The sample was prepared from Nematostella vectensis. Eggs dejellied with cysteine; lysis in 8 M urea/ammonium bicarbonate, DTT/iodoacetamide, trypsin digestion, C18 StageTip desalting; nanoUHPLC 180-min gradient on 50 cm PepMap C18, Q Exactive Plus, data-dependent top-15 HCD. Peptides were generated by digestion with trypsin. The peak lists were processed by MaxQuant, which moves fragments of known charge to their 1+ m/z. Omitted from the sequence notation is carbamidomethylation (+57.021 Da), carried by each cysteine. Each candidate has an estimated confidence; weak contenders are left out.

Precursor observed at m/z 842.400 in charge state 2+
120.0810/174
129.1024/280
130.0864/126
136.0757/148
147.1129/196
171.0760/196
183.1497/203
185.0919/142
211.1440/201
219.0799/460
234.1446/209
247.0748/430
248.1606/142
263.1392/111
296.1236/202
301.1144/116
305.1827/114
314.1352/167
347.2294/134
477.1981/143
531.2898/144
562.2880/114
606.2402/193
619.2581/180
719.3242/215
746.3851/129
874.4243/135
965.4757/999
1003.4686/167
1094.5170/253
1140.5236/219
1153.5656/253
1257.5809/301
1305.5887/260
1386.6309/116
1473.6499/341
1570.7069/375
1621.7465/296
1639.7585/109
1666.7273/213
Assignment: LPSEYEPFQMDVTK - firm
Chemical formula: C76H114N16O25S | Bond coverage: 9 of 13 | Taxon: Nematostella vectensis | Neutral mass: 1682.785 Da
Peak assignments:
120.0810/174 imm(F)
129.1024/280 y1-18
130.0864/126 y1-17
136.0757/148 imm(Y)
147.1129/196 y1
171.0760/196 ?
183.1497/203 a2
185.0919/142 int. PS
211.1440/201 b2
219.0799/460 int. MD-28
234.1446/209 ?
247.0748/430 int. MD
248.1606/142 y2
263.1392/111 ?
296.1236/202 int. PSE-18
301.1144/116 ?
305.1827/114 ?
314.1352/167 int. PSE
347.2294/134 y3
477.1981/143 int. PSEY
531.2898/144 ?
562.2880/114 ?
606.2402/193 int. PSEYE
619.2581/180 int. PFQMD
719.3242/215 b6
746.3851/129 ?
874.4243/135 ?
965.4757/999 y8
1003.4686/167 ?
1094.5170/253 y9
1140.5236/219 ?
1153.5656/253 ?
1257.5809/301 y10
1305.5887/260 ?
1386.6309/116 y11
1473.6499/341 y12
1570.7069/375 y13
1621.7465/296 ?
1639.7585/109 ?
1666.7273/213 ?